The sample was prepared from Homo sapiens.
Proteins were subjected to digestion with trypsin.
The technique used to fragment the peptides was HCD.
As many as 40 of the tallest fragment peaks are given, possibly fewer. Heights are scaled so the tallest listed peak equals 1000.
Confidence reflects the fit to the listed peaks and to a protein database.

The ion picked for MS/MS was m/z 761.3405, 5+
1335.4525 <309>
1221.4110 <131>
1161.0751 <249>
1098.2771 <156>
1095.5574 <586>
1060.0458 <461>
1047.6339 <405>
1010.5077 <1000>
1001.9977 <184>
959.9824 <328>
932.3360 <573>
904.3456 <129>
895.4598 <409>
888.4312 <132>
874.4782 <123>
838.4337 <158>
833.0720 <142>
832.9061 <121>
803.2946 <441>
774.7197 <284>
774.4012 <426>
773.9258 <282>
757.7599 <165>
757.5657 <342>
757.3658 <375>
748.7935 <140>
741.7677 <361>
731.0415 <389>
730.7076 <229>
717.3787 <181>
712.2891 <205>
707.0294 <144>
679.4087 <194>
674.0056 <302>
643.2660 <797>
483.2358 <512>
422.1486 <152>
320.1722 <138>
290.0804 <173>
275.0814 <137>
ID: RYYC[Carbamidomethyl]C[Carbamidomethyl]EEC[Carbamidomethyl]NFMAVTENELEC[Carbamidomethyl]HRGIAHGAVVK [firm, 99%]
PTMs: carbamidomethylation on C4, carbamidomethylation on C5, carbamidomethylation on C8 and carbamidomethylation on C20
Monoisotopic mass: 3801.6579 Da
Precursor mass error: +2.2 ppm
Bond coverage: 16 of 30
Protein: Zinc finger protein 644 (ZNF644, Q9H582)
Precursor neutral mass: 3801.666 Da
Stretches of unproven order: R1-Y2, E7-C8, E19-K31
Annotation: 275.0814 [internal C[Carbamidomethyl]N] | 290.0804 [internal C[Carbamidomethyl]E] | 320.1722 [b2] | 422.1486 [internal C[Carbamidomethyl]NF] | 483.2358 [b3] | 643.2660 [b4] | 674.0056 [y18^3+] | 707.0294 [y19^3+] | 717.3787 [y13^2+] | 730.7076 [y20^3+] | 731.0415 [y20^3+ 13C] | 741.7677 [b10^2+] | 773.9258 [y14^2+] | 803.2946 [b5] | 838.4337 [y15^2+] | 895.4598 [y16^2+] | 904.3456 [a6] | 932.3360 [b6] | 959.9824 [y17^2+] | 1001.9977 [y18-NH3^2+] | 1010.5077 [y18^2+] | 1060.0458 [y19^2+] | 1095.5574 [y20^2+] | 1161.0751 [y21^2+] | 1221.4110 [b8] | 1335.4525 [b9]